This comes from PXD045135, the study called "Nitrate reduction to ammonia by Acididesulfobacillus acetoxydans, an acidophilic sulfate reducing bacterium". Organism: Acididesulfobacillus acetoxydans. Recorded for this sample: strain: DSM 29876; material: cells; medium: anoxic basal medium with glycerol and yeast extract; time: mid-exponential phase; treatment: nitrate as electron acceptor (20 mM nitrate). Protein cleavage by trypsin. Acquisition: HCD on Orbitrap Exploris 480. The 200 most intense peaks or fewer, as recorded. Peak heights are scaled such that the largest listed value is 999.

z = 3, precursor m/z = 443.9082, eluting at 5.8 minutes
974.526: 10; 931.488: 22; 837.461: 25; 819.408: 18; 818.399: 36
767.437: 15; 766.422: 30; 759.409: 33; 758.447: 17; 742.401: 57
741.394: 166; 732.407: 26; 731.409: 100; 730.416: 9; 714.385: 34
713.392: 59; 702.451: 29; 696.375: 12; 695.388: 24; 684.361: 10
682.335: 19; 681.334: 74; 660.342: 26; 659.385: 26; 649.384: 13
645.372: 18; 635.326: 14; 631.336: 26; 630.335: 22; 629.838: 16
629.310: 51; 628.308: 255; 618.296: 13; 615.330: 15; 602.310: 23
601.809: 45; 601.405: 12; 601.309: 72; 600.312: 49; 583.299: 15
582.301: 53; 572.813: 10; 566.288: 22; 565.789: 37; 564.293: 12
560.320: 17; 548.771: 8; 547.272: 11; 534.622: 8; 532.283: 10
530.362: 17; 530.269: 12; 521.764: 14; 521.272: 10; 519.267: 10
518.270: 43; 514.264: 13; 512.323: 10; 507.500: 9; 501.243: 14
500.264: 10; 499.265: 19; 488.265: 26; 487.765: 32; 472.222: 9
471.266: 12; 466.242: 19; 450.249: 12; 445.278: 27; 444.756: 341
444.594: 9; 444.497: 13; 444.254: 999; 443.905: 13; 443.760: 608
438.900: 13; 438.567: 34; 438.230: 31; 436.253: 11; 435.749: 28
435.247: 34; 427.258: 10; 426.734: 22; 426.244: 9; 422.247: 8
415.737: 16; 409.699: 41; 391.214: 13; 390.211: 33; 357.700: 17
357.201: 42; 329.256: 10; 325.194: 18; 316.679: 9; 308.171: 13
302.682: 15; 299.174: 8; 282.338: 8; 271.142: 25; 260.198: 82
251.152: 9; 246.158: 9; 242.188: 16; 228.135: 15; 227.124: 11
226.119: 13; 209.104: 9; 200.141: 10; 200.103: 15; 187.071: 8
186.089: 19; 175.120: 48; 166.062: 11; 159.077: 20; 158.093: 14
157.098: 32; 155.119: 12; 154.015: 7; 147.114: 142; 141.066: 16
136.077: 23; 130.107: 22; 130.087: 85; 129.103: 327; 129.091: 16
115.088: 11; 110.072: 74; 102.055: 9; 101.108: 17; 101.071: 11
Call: ANAVHAAIGGPHSK [0.99]
Formula: C57H92N20O17; Theoretical neutral mass: 1328.6949 Da; Mass error: +5.9 ppm; Intensity explained: 21%; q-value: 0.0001; Source protein: 4-hydroxythreonine-4-phosphate dehydrogenase (DEACI_3188, A0A8S0Y0D8); Taxon: Acididesulfobacillus acetoxydans; Neutral mass: 1328.703 Da; Order not shown by the fragments: A3-V4, G9-S13
Fragment annotation: [(129.103, "y1-H2O"), (147.114, "y1"), (130.087, "y1-NH3"), (110.072, "Imm-H"), (582.301, "y6"), (438.567, "p-NH3+++ 13C"), (487.765, "y10++"), (438.230, "p-NH3+++"), (766.422, "y8"), (488.265, "y10++ 13C"), (837.461, "y9"), (695.388, "y7"), (130.107, "y1-H2O 13C"), (630.335, "y13++ 13C"), (186.089, "b2"), (101.108, "Imm-K"), (629.838, "y13++"), (228.135, "int IGG"), (583.299, "y6 13C"), (158.093, "a2"), (635.326, "b7"), (438.900, "p-NH3+++ 13C2"), (443.905, "p+++"), (226.119, "y4-NH3++"), (308.171, "int AVH"), (618.296, "b7-NH3"), (564.293, "b6"), (450.249, "y4-H2O"), (547.272, "b6-NH3"), (572.813, "y12++"), (974.526, "y10"), (299.174, "int AIGG")]
Likely interfering peptide: GVGREELK (2+), giving b2 157.098, y2 260.198, b5 499.265, b6 628.308, y6 731.409, b7 741.394